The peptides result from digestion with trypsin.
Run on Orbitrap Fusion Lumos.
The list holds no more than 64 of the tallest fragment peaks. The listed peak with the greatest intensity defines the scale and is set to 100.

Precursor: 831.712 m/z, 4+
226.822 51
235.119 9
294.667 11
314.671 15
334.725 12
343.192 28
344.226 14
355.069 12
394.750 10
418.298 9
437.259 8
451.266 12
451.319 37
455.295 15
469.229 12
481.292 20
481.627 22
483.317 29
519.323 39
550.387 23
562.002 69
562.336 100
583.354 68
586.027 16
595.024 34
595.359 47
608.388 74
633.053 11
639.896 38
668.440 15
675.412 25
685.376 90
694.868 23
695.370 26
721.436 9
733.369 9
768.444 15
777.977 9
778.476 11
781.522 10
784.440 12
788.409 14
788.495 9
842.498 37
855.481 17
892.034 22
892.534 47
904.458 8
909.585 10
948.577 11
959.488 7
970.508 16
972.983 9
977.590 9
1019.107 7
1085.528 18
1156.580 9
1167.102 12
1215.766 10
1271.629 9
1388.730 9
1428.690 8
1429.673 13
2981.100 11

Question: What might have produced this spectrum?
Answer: (+304.21)-LK(+304.21)DLHPELEVIGTNADDAVPHYLR - confident, 99%

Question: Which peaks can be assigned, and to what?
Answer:
- b9^3+i, 562.336
- y5, 685.376
- b5^2, 608.388
- b9^3, 562.002
- b10^3+i, 595.359
- b9^2, 842.498
- b10^3, 595.024
- b3^2, 483.317
- y5^2, 343.192
- b10^2, 892.034
- b7^3+i, 481.627
- b7^3, 481.292
- y9, 1085.528
- y7, 855.481
- y8, 970.508
- int(PELE), 469.229
- y3, 451.266
- y6, 784.440
- y4^2, 294.667
- b8^2+i, 778.476
- b11^2, 948.577
- b5, 1215.766
- b8^2, 777.977
- b7^2, 721.436
- b1, 418.298
- y10, 1156.580
- y13, 1428.690